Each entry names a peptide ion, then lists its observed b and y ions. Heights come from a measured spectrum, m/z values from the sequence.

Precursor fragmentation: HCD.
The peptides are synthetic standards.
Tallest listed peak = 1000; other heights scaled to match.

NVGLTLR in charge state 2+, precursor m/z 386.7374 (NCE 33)
559.36,"1000" <y5>;175.12,"324" <y1>;389.25,"148" <y3>;214.12,"99" <b2>
502.33,"87" <y4>;288.20,"79" <y2>;658.42,"30" <y6>;271.14,"15" <b3>

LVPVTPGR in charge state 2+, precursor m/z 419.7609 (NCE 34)
430.24,"1000" <y4>;626.36,"833" <y6>;529.31,"553" <y5>;329.19,"421" <y3>
175.12,"399" <y1>;313.68,"292" <y6^2>;213.16,"83" <b2>;232.14,"25" <y2>
215.62,"10" <y4^2>;725.43,"9" <y7>

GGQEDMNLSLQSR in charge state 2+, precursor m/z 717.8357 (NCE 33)
590.33,"1000" <y5>;1063.52,"660" <y9>;817.45,"629" <y7>;948.49,"557" <y8>
703.41,"545" <y6>;1192.56,"504" <y10>;175.12,"433" <y1>;503.29,"295" <y4>
243.11,"270" <b3>;390.21,"233" <y3>;262.15,"192" <y2>;115.05,"100" <b2>
487.18,"80" <b5>;372.15,"68" <b4>;618.22,"30" <b6>;845.35,"20" <b8>

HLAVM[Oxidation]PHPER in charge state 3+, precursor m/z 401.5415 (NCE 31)
175.12,"1000" <y1>;635.33,"591" <y5>;251.15,"330" <b2>;318.17,"254" <y5^2>
476.74,"180" <y8^2>;421.26,"135" <b4>;538.27,"124" <y4>;269.64,"109" <y4^2>
322.19,"106" <b3>;533.28,"98" <y9^2>;568.29,"70" <b5>;782.36,"41" <y6>
514.75,"34" <b9^2>;284.65,"31" <b5^2>;441.22,"31" <y7^2>;665.34,"11" <b6>
333.18,"10" <b6^2>;881.43,"5" <y7>;952.47,"4" <y8>

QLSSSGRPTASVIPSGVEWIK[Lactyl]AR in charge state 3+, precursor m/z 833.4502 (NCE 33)
1214.65,"1000" <y10>;1117.60,"216" <y9>;874.48,"212" <y6>;1284.69,"207" <b13>
745.44,"204" <y5>;1171.61,"195" <b12>;1129.10,"178" <y21^2>;175.12,"170" <y1>
1030.57,"159" <y8>;607.83,"145" <y10^2>;242.15,"109" <b2>;446.27,"87" <y3>
559.36,"75" <y4>;1072.54,"69" <b11>;973.55,"42" <y7>;586.31,"41" <b12^2>
1327.74,"40" <y11>;536.77,"35" <b11^2>;329.18,"29" <b3>;246.16,"28" <y2>
716.37,"27" <b7>;1085.58,"26" <y20^2>;664.37,"26" <y11^2>;1753.91,"21" <b18>
985.51,"21" <b10>;559.30,"16" <y9^2>

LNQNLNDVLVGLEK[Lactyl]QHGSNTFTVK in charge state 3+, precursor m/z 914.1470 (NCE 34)
990.50,"1000" <y9>;228.13,"967" <b2>;809.42,"938" <y14^2>;1617.82,"921" <y14>
853.44,"703" <y8>;915.49,"684" <y16^2>;147.11,"583" <y1>;347.23,"527" <y3>
858.95,"500" <y15^2>;356.19,"424" <b3>;1716.89,"383" <y15>;1447.72,"369" <y12>
470.24,"361" <b4>;1318.68,"359" <y11>;1079.56,"282" <y19^2>;246.18,"226" <y2>
1118.56,"222" <y10>;494.30,"179" <y4>;659.84,"169" <y11^2>;965.03,"151" <y17^2>
583.32,"140" <b5>;1022.54,"139" <y18^2>;1560.80,"138" <y13>;796.42,"130" <y7>
724.36,"125" <y12^2>;1829.98,"118" <y16>;780.90,"82" <y13^2>